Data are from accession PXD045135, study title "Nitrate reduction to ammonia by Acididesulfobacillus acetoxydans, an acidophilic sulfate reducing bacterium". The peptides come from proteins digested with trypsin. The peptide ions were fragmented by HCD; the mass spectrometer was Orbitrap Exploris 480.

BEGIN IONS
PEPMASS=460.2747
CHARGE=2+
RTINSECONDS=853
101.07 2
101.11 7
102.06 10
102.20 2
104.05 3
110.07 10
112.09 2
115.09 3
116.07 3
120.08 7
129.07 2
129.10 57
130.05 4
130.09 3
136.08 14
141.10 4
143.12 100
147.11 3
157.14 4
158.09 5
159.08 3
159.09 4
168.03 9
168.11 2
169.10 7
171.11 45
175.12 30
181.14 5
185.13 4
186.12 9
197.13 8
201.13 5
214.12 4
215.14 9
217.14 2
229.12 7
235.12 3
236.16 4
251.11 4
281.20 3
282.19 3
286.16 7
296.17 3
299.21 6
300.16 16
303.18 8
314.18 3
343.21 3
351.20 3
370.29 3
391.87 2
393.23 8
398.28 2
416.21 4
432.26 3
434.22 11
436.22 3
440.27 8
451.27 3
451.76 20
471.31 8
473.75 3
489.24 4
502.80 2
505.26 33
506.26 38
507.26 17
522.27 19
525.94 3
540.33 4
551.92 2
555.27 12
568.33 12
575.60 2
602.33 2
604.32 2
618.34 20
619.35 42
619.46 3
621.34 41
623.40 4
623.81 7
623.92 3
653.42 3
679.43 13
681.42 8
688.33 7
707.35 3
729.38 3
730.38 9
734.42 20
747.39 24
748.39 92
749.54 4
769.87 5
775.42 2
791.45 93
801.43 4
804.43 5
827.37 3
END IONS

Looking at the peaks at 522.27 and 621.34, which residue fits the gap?
Peak-to-peak difference 99.07; matches valine (V), residue mass 99.07.

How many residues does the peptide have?
8 amino acid residues.

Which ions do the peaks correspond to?
175.12 y1 +R | 393.23 y3 +FA | 522.27 y4 +E | 621.34 y5 +V | 734.42 y6 +I | 791.45 y7 +G | 186.12 b2 +KG | 299.21 b3 +I | 398.28 b4 +V | 158.09 y1-NH3 | 604.32 y5-NH3 | 168.11 b2-H2O | 169.10 b2-NH3 | 281.20 b3-H2O | 282.19 b3-NH3 | 101.11 a1 | 370.29 a4 | 451.27 precursor-H2O²⁺ | 451.76 precursor-NH3²⁺ | 102.06 E immonium | 112.09 R-NH3 immonium | 120.08 F immonium

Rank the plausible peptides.
KGIVEFAR [near certain]
Probably mixed in: AVEIAMQR (2+), giving 171.11 b2 | 300.16 b3 | 303.18 y2 | 434.22 y3 | 505.26 y4 | 618.34 y5 | 747.39 y6